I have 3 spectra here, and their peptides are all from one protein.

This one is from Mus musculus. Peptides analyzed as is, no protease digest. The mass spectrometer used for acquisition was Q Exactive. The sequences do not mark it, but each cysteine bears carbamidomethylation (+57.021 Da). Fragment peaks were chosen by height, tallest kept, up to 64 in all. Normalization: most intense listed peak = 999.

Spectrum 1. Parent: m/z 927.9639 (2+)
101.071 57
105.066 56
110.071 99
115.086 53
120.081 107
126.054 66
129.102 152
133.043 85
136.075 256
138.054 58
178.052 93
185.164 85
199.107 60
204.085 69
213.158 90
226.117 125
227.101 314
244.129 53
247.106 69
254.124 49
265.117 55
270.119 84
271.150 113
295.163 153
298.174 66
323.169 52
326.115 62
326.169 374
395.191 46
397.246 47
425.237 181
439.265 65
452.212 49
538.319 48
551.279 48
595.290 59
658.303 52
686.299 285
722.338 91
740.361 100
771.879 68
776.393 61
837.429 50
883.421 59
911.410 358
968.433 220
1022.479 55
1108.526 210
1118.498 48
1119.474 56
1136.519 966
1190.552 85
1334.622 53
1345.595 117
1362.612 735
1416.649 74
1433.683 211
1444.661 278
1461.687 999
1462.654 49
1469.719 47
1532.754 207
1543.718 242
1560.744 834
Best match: NRTGPCPQGPAPEVVIY
Chance of being right: 99%
Not ruled out: none close
Peak annotations: y2 = 295.163, b2 = 271.150, b6 = 686.299, b8 = 911.410, b9 = 968.433, b11 = 1136.519, b13 = 1362.612, b14 = 1461.687, b15 = 1560.744, b2-NH3 = 254.124, b13-NH3 = 1345.595, b14-NH3 = 1444.661, b14-H2O++ = 722.338, b15-NH3 = 1543.718, b15-H2O++ = 771.879, a6 = 658.303, a8 = 883.421, a11 = 1108.526, a13 = 1334.622, a14 = 1433.683, a15 = 1532.754, int VI-CO = 185.164, int PE-CO = 199.107, int VI = 213.158, int PQ = 226.117, int PE = 227.101, int GPAP = 323.169, int PEV = 326.169, int PAPE = 395.191, int PEVV = 425.237, int PEVVI = 538.319, Q immonium = 101.071, C(cam) immonium = 133.043, Y immonium = 136.075

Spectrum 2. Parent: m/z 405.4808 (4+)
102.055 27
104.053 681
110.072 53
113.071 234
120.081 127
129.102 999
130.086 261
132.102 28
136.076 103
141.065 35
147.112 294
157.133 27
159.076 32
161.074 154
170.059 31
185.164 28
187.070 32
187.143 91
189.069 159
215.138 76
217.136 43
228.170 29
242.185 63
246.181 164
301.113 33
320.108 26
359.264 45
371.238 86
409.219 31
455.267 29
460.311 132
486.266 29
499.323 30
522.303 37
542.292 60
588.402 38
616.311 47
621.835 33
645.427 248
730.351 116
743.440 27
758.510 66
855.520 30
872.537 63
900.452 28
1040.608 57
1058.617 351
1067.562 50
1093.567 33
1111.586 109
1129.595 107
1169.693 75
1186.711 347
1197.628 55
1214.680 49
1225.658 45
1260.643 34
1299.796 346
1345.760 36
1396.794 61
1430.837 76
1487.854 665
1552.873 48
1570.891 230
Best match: MGMLKGENLGKTIVK
Chance of being right: 99%
Not ruled out: none close
Peak annotations: y1 = 147.112, y2 = 246.181, y3 = 359.264, y4 = 460.311, y5 = 588.402, y6 = 645.427, y7 = 758.510, y10 = 1058.617, y11 = 1186.711, y12 = 1299.796, y13 = 1430.837, y14 = 1487.854, b2 = 189.069, b3 = 320.108, b12 = 1260.643, y1-H2O = 129.102, y1-NH3 = 130.086, y2-H2O = 228.170, y8-NH3 = 855.520, y10-H2O = 1040.608, y11-NH3 = 1169.693, a2 = 161.074, int GE-CO = 159.076, int GE = 187.070, int TI-CO = 187.143, int TI = 215.138, int LK = 242.185, int GEN = 301.113, E immonium = 102.055, M immonium = 104.053

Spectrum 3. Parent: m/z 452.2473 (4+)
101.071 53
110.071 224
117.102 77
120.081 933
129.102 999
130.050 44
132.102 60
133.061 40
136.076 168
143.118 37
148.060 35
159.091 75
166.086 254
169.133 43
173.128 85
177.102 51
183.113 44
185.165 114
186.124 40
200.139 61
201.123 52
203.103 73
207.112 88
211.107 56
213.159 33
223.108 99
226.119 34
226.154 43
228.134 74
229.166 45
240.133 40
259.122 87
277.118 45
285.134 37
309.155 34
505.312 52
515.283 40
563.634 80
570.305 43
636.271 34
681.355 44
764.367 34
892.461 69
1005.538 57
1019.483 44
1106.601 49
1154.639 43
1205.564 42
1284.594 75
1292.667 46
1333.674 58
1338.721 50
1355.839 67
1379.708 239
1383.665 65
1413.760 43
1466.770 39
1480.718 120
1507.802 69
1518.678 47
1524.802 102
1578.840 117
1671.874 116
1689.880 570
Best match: VQAKSWTLKKHFEGF
Chance of being right: 99%
Not ruled out: none close
Peak annotations: y1 = 166.086, y2 = 223.108, y5 = 636.271, y6 = 764.367, y7 = 892.461, y8 = 1005.538, y9 = 1106.601, y10 = 1292.667, y11 = 1379.708, y12 = 1507.802, y13 = 1578.840, b2 = 228.134, y11-H2O++ = 681.355, y14-NH3 = 1689.880, b2-NH3 = 211.107, a2 = 200.139, int FE = 277.118, int HF = 285.134, Q immonium = 101.071, H immonium = 110.071, F immonium = 120.081, W immonium = 159.091

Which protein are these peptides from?
Prostaglandin reductase 1 (Ptgr1, Q91YR9).

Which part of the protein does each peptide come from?
VQAKSWTLKKHFEGF (2-16), NRTGPCPQGPAPEVVIY (246-262), MGMLKGENLGKTIVK (314-328).

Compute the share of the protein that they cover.
The protein has 329 residues and they cover 47 of them (14%).